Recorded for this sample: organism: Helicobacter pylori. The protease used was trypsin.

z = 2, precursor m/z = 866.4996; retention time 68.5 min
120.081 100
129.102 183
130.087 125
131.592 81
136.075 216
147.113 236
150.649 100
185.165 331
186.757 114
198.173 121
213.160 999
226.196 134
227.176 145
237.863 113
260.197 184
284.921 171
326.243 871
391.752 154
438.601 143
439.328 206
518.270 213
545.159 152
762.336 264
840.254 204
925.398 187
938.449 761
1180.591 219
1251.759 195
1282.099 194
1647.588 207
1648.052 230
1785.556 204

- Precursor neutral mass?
  1730.985 Da, calculated as (m/z − 1.00728) × 2.

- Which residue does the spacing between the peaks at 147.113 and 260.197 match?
  The match is leucine or isoleucine (L/I): gap 113.084, residue mass 113.084.

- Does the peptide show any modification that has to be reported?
  No reportable modification.

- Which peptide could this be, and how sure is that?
  VLILLNKPYSSDEIK [very high, 99%]

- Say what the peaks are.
  129.102 y1-H2O | 130.087 y1-NH3 | 136.075 Imm-Y | 147.113 y1 | 185.165 a2 | 213.160 b2 | 227.176 int. LI | 260.197 y2 | 326.243 b3 | 439.328 b4 | 938.449 y8 | 1180.591 y10

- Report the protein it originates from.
  Lipoprotein (HGK51_03730, A0ABD7CD29, Helicobacter pylori), residues 106 to 120 (other genes whose proteins hold it: 6).

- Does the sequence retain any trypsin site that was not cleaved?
  The peptide contains none.

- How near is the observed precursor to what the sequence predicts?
  The theoretical value, m/z 866.4982, yields a relative error of +1.6 ppm.

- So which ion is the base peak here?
  The identity of the m/z 213.160 peak is b2: the first 2 residues (VL), charge 1+.